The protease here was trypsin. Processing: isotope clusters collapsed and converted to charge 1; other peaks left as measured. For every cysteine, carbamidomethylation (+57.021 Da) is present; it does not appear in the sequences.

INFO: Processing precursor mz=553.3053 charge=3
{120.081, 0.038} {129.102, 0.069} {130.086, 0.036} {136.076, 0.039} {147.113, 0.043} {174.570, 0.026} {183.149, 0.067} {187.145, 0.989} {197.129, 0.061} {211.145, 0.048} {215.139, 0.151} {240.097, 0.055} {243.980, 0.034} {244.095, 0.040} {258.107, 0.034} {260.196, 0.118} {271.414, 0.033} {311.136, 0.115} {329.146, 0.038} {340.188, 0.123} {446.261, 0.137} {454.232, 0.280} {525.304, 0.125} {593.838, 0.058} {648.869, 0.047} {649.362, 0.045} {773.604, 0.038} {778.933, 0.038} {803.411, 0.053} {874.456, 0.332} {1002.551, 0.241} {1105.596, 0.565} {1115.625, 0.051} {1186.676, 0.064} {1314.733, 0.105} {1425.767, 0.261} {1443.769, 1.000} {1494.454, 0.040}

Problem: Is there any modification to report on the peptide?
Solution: No modifications to list.

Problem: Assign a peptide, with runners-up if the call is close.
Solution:
#1 TIEQAIKAEIDGELK | 0.99

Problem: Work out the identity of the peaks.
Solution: 129.10 y(1)-H2O | 130.09 y(1)-NH3 | 147.11 y(1) | 187.15 a(2) | 197.13 b(2)-H2O | 215.14 b(2) | 240.10 int EQ-H2O | 258.11 int EQ | 260.20 y(2) | 311.14 int EQA-H2O | 329.15 int EQA | 446.26 y(4) | 454.23 b(4)-H2O | 593.84 y(11)^2 | 648.87 y(12)-H2O^2 | 649.36 y(12)-NH3^2 | 778.93 y(14)^2 | 803.41 y(7) | 874.46 y(8) | 1002.55 y(9) | 1115.63 y(10) | 1186.68 y(11) | 1314.73 y(12) | 1425.77 y(13)-H2O | 1443.77 y(13)

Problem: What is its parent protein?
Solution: Annexin (SFRICE_029942, A0A2H1W009, Spodoptera frugiperda), residues 220 to 234 (other genes whose proteins hold it: 2).

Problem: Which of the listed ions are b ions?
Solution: b2.